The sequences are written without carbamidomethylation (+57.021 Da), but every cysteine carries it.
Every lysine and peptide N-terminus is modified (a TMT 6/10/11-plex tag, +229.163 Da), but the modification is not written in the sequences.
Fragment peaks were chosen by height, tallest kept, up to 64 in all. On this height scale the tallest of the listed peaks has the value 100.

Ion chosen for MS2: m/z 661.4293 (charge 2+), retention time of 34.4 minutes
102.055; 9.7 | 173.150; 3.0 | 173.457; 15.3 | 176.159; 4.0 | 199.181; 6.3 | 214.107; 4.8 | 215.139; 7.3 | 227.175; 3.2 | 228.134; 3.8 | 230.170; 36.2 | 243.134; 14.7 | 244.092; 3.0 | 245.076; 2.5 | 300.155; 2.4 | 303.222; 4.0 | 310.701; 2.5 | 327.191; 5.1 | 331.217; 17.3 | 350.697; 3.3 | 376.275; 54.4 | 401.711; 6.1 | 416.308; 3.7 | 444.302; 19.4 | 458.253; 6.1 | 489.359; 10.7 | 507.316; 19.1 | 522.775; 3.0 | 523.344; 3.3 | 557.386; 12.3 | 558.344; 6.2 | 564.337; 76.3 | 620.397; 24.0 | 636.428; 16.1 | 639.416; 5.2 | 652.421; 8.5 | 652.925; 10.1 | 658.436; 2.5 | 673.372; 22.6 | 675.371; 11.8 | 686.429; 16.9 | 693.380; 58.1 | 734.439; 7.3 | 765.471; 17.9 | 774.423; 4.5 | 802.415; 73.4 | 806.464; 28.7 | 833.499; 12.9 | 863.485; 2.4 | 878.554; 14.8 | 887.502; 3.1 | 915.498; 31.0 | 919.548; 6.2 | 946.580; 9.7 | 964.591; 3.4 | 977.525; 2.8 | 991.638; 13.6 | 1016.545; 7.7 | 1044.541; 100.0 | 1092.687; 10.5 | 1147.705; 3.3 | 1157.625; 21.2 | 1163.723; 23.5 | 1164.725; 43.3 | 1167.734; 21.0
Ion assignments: imm(E) = 102.055; cleaved tag = 230.170; a1 = 303.222; b1 = 331.217; y1 = 376.275; a2 = 416.308; b2 = 444.302; y2 = 489.359; b3 = 557.386; y3 = 636.428; parent-H2O^2 = 652.421; parent-H2O^2 isotope = 652.925; a4 = 658.436; b4 = 686.429; y4 = 765.471; b5 = 833.499; y5 = 878.554; b6 = 946.580; y6 = 991.638
Assignment: TLLEFLK
Confidence: firm
Elemental formula: C58[13C]8H110N10[15N]2O15
Calculated mass: 1320.8423 Da
Precursor error: +1.3 ppm
From protein: Translation initiation factor eIF2B subunit alpha (EIF2B1, Q14232)
Position in protein: 29-35
Observed mass: 1320.844 Da
Residues whose order the peaks leave open: none

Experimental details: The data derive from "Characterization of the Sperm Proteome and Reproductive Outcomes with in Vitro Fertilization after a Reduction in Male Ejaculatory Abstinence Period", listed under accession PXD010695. The sample material stems from Homo sapiens. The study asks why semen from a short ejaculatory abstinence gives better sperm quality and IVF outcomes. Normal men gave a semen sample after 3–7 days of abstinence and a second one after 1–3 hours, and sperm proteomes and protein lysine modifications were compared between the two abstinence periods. Conditions of this sample: material: sperm from semen; clinical group: normal. Enzymatic digestion was performed using trypsin. Setup: Orbitrap Fusion, HCD.